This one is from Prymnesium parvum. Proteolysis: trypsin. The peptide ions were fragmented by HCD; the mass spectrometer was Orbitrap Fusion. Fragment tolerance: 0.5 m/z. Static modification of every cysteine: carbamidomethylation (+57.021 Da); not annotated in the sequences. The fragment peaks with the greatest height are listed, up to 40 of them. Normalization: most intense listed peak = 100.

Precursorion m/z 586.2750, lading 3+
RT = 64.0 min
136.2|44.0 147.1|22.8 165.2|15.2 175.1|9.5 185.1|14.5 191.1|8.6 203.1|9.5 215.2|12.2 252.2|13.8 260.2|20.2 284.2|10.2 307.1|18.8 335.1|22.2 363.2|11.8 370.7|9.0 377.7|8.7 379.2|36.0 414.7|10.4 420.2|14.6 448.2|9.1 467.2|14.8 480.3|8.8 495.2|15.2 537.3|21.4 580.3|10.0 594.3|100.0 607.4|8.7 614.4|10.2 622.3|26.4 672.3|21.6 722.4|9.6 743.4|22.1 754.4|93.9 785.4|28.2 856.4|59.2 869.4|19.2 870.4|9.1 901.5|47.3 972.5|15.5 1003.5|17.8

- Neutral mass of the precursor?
  First m/z − 1.00728, then × 3: 1755.803 Da.

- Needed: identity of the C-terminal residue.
  Lysine (K)

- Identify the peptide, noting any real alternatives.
  IENHQYAFCGGGYIK
Match probability: 90%

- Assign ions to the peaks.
  136.2 immonium Y, 147.1 y1, 215.2 a2, 260.2 y2, 377.7 y7^2+, 480.3 y4, 537.3 y5, 580.3 parent-H2O^3+, 594.3 y6, 622.3 b5, 754.4 y7, 785.4 b6, 856.4 b7, 901.5 y8, 972.5 y9, 1003.5 b8

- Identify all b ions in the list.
  b5, b6, b7 and b8.

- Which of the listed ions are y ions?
  y1, y2, y4, y5, y6, y7, y8 and y9.